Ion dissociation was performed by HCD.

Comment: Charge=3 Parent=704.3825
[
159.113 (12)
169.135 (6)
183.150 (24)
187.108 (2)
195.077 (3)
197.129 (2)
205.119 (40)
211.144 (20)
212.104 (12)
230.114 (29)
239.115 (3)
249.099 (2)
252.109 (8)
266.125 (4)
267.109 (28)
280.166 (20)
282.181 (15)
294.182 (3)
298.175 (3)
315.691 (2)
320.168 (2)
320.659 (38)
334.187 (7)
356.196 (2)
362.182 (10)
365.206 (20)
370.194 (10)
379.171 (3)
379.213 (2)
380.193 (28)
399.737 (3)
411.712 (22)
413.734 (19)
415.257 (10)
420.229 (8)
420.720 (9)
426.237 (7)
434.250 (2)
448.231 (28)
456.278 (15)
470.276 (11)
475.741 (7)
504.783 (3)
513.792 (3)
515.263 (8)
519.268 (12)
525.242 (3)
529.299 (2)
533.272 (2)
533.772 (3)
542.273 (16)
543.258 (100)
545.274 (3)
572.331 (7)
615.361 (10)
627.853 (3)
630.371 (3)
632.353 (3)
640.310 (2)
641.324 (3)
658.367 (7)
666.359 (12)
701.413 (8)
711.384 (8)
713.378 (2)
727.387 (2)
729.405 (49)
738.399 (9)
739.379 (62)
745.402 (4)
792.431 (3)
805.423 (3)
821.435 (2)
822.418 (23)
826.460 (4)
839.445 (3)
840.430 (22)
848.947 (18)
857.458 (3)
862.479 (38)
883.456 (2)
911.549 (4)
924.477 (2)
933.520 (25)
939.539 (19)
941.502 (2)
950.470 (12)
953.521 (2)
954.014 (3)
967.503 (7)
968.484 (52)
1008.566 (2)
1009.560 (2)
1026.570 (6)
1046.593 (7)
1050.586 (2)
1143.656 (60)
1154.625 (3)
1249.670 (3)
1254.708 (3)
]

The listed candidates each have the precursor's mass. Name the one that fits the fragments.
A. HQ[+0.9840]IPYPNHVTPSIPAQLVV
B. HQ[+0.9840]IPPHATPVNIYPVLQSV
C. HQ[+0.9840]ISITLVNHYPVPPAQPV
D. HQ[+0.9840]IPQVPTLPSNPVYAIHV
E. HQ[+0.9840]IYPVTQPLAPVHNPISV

Choice E, HQ[+0.9840]IYPVTQPLAPVHNPISV. How many b and y ions does each candidate match? 4 for A, 5 for B, 2 for C, 3 for D and 23 for E.

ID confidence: 99%
Interpreted peaks:
205.12 y2
415.26 y4
529.30 y5
666.36 y6
862.48 y8
933.52 y9
1046.59 y10
1143.66 y11
572.33 y11^2
267.11 b2
380.19 b3
543.26 b4
640.31 b5
320.66 b5^2
739.38 b6
370.19 b6^2
840.43 b7
420.72 b7^2
968.48 b8
533.27 b9^2
1249.67 b11
848.95 b15^2
954.01 b17^2
187.11 y2-18
627.85 y12-17^2
249.10 b2-18
362.18 b3-18
525.24 b4-18
822.42 b7-18
411.71 b7-18^2
950.47 b8-18
475.74 b8-18^2
239.12 a2
515.26 a4
711.38 a6
169.14 int(PV-28)
183.15 int(PL-28)
197.13 int(PV)
211.14 int(PL)
212.10 int(NP)
230.11 int(TQ)
252.11 int(HN)
280.17 int(PVT-18)
282.18 int(PLA)
298.18 int(PVT)
334.19 int(PVH)
426.24 int(PVTQ)
448.23 int(PVHN)
615.36 int(PLAPVH)
658.37 int(PVHNPI)
533.77 b9^2 13C